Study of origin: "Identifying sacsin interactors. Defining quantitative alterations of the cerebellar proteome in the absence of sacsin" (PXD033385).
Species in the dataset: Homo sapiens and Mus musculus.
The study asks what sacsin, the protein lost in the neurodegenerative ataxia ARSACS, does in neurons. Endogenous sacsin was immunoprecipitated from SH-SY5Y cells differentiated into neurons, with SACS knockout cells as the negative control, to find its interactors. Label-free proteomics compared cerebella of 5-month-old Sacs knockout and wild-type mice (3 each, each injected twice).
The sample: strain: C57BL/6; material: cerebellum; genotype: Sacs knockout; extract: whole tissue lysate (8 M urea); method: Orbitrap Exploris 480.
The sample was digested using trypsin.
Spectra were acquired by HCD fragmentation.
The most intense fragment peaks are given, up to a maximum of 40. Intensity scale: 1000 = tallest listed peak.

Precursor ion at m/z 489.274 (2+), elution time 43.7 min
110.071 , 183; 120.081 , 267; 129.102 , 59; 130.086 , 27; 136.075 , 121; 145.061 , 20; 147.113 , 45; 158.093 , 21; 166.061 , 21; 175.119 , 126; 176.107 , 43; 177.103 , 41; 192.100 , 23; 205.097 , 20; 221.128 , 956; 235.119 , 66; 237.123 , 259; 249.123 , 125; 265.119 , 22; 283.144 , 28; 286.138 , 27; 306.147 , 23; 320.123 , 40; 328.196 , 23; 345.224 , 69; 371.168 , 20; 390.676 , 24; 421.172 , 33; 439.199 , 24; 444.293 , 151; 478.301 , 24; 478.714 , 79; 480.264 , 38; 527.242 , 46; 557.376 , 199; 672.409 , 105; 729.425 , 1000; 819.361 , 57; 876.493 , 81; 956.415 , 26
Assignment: TFGDIVAVR (99%)
Mods: none | Chemical formula: C44H72N12O13 | Share of listed intensity explained: 73% | Backbone bonds with an ion: 7 of 8 | Protein match: Fatty acid-binding protein, brain (Fabp7, P51880) | Protein positions: 119-127 | Measured neutral mass: 976.533 Da | Specificity: one end was not made by the enzyme | Order not shown by the fragments: A7-V8
Labelled peaks: y1 = 175.119; y3 = 345.224; y4 = 444.293; y5 = 557.376; y6 = 672.409; y7 = 729.425; y8 = 876.493; b2 = 249.123; b3 = 306.147; b4 = 421.172; y1-NH3 = 158.093; y3-NH3 = 328.196; a2 = 221.128; parent-H2O²⁺ = 480.264; internal FG-CO = 177.103; internal FG = 205.097; internal GDI = 286.138; internal FGD = 320.123; F immonium = 120.081